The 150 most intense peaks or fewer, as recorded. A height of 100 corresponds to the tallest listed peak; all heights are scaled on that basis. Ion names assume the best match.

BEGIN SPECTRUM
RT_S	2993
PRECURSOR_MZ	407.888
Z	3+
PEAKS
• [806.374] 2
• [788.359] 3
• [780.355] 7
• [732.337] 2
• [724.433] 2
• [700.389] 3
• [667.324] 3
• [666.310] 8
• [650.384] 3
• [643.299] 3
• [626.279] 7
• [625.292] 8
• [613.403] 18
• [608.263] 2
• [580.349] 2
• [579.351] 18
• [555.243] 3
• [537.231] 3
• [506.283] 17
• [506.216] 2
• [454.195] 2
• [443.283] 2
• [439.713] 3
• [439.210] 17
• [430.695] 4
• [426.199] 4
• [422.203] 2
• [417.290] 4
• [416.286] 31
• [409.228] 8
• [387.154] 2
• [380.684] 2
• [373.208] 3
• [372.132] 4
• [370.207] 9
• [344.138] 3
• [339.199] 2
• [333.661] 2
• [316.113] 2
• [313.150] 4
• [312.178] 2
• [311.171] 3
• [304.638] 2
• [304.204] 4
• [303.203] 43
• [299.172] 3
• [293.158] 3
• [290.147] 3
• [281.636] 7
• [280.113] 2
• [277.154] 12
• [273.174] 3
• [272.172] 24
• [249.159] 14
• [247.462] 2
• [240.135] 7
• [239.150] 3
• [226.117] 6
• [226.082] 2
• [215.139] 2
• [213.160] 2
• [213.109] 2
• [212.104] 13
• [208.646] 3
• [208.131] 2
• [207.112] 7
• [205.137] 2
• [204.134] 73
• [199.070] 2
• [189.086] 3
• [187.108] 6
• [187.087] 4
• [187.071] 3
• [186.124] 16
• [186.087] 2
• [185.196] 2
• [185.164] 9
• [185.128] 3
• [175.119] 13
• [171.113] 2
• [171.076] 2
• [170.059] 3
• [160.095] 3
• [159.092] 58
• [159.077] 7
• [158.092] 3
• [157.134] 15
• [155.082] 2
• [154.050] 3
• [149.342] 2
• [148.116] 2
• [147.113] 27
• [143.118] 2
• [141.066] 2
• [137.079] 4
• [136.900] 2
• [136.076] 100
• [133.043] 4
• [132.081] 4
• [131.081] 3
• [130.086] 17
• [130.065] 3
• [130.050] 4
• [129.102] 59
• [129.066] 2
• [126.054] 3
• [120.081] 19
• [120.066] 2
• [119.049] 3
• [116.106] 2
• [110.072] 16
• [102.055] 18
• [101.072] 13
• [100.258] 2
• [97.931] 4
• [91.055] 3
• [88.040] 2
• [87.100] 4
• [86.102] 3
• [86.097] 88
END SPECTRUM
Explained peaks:
y(1)	147.113
y(2)	204.134
y(3)	303.203
y(4)	416.286
y(4)^2	208.646
y(5)	579.351
y(6)	650.384
b(6)	643.299
b(7)	806.374
y(1)-H2O	129.102
y(1)-NH3	130.086
y(2)-H2O	186.124
y(2)-NH3	187.108
b(2)-H2O	239.150
b(2)-NH3	240.135
b(2)-H2O^2	120.081
b(3)-NH3	311.171
b(4)-NH3	426.199
b(5)-NH3	555.243
b(6)-H2O	625.292
b(6)-NH3	626.279
b(6)-H2O^2	313.150
b(7)-H2O	788.359
a(1)	101.072
internal AD-CO	159.077
internal LV-CO	185.164
internal AD	187.071
internal LV	213.160
internal YL-CO	249.159
internal YL	277.154
internal ADE	316.113
imm. L/I	86.097
imm. D	88.040
imm. E	102.055
imm. Y	136.076
imm. L/I isotope	87.100
imm. Y isotope	137.079
y(1) isotope	148.116
y(2) isotope	205.137
y(3) isotope	304.204
y(4) isotope	417.290
y(5) isotope	580.349
Likeliest peptide: QKADEAYLVGK
ID confidence: 99%
PTMs: none
Monoisotopic mass: 1220.6401 Da
Intensity explained: 62%
Backbone bonds with an ion: 6 of 10
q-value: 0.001
Residues whose order the peaks leave open: Q1-E5

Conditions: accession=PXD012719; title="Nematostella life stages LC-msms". Biological source: Nematostella vectensis. Protease for the digest: trypsin. The measurements used Q Exactive as the mass spectrometer and HCD for fragmentation.